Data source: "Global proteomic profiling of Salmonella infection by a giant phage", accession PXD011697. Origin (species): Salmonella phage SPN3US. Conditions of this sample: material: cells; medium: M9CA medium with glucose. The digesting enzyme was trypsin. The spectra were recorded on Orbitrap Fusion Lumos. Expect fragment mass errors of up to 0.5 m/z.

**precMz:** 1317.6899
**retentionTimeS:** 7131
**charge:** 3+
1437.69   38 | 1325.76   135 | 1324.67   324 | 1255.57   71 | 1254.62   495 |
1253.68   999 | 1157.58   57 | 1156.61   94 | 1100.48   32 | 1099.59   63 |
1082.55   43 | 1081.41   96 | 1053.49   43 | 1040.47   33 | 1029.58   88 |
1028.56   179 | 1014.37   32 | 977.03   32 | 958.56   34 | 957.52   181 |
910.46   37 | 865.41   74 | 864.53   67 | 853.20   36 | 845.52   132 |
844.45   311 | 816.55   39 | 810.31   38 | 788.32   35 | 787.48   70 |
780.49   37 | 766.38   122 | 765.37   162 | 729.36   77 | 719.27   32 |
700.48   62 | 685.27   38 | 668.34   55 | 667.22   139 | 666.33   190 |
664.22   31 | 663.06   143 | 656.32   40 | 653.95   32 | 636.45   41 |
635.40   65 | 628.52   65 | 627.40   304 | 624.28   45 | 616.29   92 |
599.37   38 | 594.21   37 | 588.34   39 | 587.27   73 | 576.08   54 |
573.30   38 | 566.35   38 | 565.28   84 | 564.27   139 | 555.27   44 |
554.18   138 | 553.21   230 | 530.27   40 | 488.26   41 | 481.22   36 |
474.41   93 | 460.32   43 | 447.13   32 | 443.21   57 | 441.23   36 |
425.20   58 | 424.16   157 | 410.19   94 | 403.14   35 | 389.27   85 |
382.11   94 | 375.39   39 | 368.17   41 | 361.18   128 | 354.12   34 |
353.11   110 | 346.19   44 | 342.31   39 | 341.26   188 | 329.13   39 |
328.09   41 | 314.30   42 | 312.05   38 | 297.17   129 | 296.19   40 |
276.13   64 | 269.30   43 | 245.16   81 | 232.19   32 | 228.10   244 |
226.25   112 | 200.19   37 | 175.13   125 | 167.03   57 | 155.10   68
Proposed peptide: LNLFQLSAH[Carbamidomethyl]PGIVQEGYDETDEIAPGAALGSLLLSVR [fair, 70%]; or anything else [speculative, 30%]
Neutral mass: 3950.048 Da
What each peak is:
175.13 → y1
228.10 → b2
341.26 → b3
361.18 → y3
488.26 → b4
587.27 → y5
616.29 → b5
627.40 → y13(2+)
663.06 → y14(2+)
700.48 → y6
729.36 → b6
787.48 → y7
788.32 → y7 isotope
844.45 → y8
845.52 → y8 isotope
957.52 → y9
958.56 → y9 isotope
1028.56 → y10
1029.58 → y10 isotope
1081.41 → b9
1099.59 → y11
1100.48 → y11 isotope
1156.61 → y12
1157.58 → y12 isotope
1253.68 → y13
1254.62 → y13 isotope
1324.67 → y14
1325.76 → y14 isotope